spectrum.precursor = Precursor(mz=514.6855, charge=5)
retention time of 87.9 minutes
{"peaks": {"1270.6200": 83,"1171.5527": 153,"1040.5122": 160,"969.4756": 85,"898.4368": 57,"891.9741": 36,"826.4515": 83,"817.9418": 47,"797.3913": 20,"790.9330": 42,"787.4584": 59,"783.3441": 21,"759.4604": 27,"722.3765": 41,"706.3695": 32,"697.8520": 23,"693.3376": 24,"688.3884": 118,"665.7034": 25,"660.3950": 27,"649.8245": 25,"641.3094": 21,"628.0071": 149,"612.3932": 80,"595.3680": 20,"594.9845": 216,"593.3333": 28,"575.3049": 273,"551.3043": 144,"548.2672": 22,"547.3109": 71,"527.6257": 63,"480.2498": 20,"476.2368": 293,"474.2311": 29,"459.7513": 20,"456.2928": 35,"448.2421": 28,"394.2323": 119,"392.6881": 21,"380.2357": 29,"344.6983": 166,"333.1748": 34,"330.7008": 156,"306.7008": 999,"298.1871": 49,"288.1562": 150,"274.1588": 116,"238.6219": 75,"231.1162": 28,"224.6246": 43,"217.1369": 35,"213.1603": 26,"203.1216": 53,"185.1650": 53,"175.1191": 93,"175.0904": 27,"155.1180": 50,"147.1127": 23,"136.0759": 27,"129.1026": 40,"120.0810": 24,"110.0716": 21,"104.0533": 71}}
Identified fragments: 175.12 y1; 612.39 y5; 306.70 y5^2; 790.93 y14^2; 527.63 y14^3; 826.45 y15^2; 551.30 y15^3; 891.97 y16^2; 594.98 y16^3; 628.01 y17^3; 665.70 y18^3; 476.24 b4; 238.62 b4^2; 575.30 b5; 288.16 b5^2; 688.39 b6; 344.70 b6^2; 787.46 b7; 394.23 b7^2; 459.75 b8^2; 595.37 y5-NH3; 298.19 y5-NH3^2; 817.94 y15-NH3^2; 448.24 a4; 547.31 a5; 660.40 a6; 759.46 a7; 185.17 int. VI-CO; 203.12 int. VM-CO; 213.16 int. VI; 231.12 int. VM; 104.05 imm(M); 110.07 imm(H)
Sequences that fit:
1. [-17.0265]-QRAHVIVMAATNRPNSIDPALRR (90%)
Chemical formula: C109H185N39O31S
Calculated monoisotopic mass: 2568.3819 Da
Explained intensity: 71%
Bonds covered: 8 of 22
Protein match: Transitional endoplasmic reticulum ATPase (VCP, P55072)
Position in protein: 337-359
Measured neutral mass: 2568.391 Da

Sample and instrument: This sample is of Homo sapiens origin. Sample details: material: stimulated saliva; extract: LysC and trypsin digest; method: nano-LC C18 reversed phase, Q Exactive HF, top12 DDA HCD. Protease: trypsin. Which fragmentation method? HCD.